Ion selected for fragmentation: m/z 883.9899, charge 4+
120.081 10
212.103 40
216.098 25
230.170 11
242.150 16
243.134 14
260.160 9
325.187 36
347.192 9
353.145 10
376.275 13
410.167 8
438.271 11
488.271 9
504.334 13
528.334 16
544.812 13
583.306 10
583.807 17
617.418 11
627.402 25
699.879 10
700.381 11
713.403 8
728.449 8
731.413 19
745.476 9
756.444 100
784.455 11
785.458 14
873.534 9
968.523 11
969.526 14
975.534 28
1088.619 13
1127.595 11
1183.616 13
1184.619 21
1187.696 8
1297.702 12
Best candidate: [+229.1629]-TAELSPFIVFIAPTDQGTQTEALQQLQK[+229.1629]
Probability: 90%
Modified residues: a TMT 6/10/11-plex tag on the N-terminus and a TMT 6/10/11-plex tag on K28
Formula: C154[13C]8H260N36[15N]2O49
Theoretical neutral mass: 3531.9230 Da
Bonds covered: 9 of 27
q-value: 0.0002
Protein's organism: Mus musculus
Neutral mass: 3531.930 Da
Residues whose order the peaks leave open: T1-S5, P6-F7, F10-L23
Fragment annotation:
120.081 10 F immonium
212.103 40 n/a
216.098 25 n/a
230.170 11 intact tag
242.150 16 n/a
243.134 14 n/a
260.160 9 n/a
325.187 36 n/a
347.192 9 n/a
353.145 10 n/a
376.275 13 y1
410.167 8 n/a
438.271 11 n/a
488.271 9 n/a
504.334 13 y2
528.334 16 n/a
544.812 13 n/a
583.306 10 n/a
583.807 17 n/a
617.418 11 y3
627.402 25 n/a
699.879 10 n/a
700.381 11 n/a
713.403 8 b5-H2O
728.449 8 y4-NH3
731.413 19 b5
745.476 9 y4
756.444 100 n/a
784.455 11 n/a
785.458 14 n/a
873.534 9 y5
968.523 11 n/a
969.526 14 n/a
975.534 28 b7
1088.619 13 b8
1127.595 11 n/a
1183.616 13 n/a
1184.619 21 n/a
1187.696 8 b9
1297.702 12 n/a

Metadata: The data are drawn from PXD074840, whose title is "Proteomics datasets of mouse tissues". Sample: Mus musculus. Conditions of this sample: strain: C57BL/6N; sex: male and female mixed in TMT set. Proteins were subjected to digestion with trypsin. Acquisition: HCD on Orbitrap Exploris 240.